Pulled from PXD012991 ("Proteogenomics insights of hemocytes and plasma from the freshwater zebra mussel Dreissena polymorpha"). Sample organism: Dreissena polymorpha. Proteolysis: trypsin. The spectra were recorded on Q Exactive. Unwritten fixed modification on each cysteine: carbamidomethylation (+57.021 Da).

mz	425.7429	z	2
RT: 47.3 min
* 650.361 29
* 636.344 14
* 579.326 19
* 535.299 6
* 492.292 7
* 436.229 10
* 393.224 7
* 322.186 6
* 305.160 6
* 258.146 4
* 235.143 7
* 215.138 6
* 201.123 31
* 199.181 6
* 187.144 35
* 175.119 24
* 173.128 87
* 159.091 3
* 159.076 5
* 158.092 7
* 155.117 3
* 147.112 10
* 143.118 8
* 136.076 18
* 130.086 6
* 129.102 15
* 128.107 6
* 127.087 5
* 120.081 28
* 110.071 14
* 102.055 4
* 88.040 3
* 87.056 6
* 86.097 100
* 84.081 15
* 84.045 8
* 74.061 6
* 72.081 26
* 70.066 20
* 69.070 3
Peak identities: 86.097 (imm. L/I); 173.128 (a2); 201.123 (b2); 650.361 (y6); 120.081 (imm. F); 72.081 (imm. V); 175.119 (y1); 579.326 (y5); 158.092 (y1-NH3); 492.292 (y4); 393.224 (y3); 322.186 (y2); 305.160 (y2-NH3); 159.076 (int AS); 258.146 (int ASV)
Candidate sequences:
1. SLASVAFR - 0.99
Modified residues: none
Bonds covered: 6 of 7
Residues whose order the peaks leave open: S1-L2